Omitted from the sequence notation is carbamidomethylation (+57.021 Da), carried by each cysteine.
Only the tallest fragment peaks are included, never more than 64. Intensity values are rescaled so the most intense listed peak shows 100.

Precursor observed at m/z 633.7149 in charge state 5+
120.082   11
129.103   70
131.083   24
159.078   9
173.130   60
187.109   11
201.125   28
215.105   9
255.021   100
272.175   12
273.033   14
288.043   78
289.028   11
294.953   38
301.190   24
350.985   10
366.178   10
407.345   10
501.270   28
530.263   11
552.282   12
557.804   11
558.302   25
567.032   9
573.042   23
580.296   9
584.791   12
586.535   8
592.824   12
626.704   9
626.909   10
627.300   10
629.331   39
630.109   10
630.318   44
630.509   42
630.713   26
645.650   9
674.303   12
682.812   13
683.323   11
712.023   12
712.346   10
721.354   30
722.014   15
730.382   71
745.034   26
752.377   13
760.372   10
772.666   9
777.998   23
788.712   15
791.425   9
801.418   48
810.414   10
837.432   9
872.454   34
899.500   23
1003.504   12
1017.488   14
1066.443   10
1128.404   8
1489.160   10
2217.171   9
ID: KSADSDRDVFNEKPSKEEVMAATQAEGPK
Certainty: 90%
Next best: none
Elemental formula: C132H214N38O50S; Calculated mass: 3163.5092 Da; Share of listed intensity explained: 35%; Bonds covered: 9 of 28; Taxon: Homo sapiens; Order taken from the database: K1-R7, D8-E12, K13-V19, A25-E26, G27-K29
Matched peaks:
imm F 120.08
y1-H2O+ 129.10
y3+ 301.19
y5+ 501.27
y6+ 629.33
prec-H2O^5 630.11
prec-NH3^5 630.32
b12-NH3++ 674.30
b12++ 682.81
b19+++ 721.35
y7+ 730.38
b7+ 760.37
b21+++ 788.71
y8+ 801.42
y9+ 872.45
y10+ 1003.50

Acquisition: This one is from Homo sapiens. Fragmented using HCD.